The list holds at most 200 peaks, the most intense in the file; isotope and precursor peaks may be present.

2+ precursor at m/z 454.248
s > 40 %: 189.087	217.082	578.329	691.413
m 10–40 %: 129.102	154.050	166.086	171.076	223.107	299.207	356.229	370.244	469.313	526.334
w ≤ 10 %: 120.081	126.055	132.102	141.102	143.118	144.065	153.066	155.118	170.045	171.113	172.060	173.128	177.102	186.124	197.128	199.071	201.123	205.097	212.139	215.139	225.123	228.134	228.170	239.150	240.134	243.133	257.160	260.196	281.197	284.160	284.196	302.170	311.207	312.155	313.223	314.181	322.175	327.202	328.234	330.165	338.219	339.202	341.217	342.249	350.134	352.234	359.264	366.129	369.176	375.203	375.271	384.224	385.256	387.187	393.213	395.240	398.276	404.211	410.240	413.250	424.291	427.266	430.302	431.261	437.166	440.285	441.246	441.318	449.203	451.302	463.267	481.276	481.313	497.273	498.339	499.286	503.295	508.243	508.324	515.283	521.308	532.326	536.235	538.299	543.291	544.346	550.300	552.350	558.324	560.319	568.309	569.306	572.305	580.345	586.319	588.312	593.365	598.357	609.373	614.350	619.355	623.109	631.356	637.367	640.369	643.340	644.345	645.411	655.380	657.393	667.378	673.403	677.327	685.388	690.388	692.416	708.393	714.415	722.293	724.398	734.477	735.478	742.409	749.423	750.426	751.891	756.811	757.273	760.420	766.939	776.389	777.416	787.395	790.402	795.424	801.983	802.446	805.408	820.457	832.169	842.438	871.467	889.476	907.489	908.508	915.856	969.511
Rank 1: SEIGKAVGF - almost certain
Monoisotopic mass: 906.4811 Da
Backbone bonds with an ion: 8 of 8
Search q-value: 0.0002
Taxon: Homo sapiens
Precursor neutral mass: 906.481 Da
Peak identities: imm. F at 120.081 | int IG-CO at 143.118 | y1 at 166.086 | int IG at 171.113 | int GK at 186.124 | a2 at 189.087 | b2-H2O at 199.071 | y2-H2O at 205.097 | int EI-CO at 215.139 | b2 at 217.082 | y2 at 223.107 | int EI-H2O at 225.123 | int AVG at 228.134 | int EI at 243.133 | int GKA at 257.160 | int IGK at 299.207 | a3 at 302.170 | b3-H2O at 312.155 | y3 at 322.175 | b3 at 330.165 | int GKAV at 356.229 | b4-H2O at 369.176 | int IGKA at 370.244 | y4-H2O at 375.203 | b4 at 387.187 | y4 at 393.213 | b5-H2O at 497.273 | b5 at 515.283 | y5 at 521.308 | a6 at 558.324 | b6-H2O at 568.309 | y6 at 578.329 | b6 at 586.319 | a7 at 657.393 | b7-H2O at 667.378 | b7 at 685.388 | y7 at 691.413 | y7 13C at 692.416 | a8 at 714.415 | b8-H2O at 724.398 | b8 at 742.409 | y8-H2O at 802.446 | y8 at 820.457 | p at 907.489

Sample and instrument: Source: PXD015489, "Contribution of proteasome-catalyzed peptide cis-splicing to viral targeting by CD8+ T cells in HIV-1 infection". The sample was prepared from Homo sapiens. Sample conditions: strain: C8166; material: T cell line cells; treatment: uninfected; extract: HLA class I-bound peptides (W6/32 immunoprecipitation). Enzyme: none (no digestion step). Note that the instrument was Orbitrap Fusion Lumos.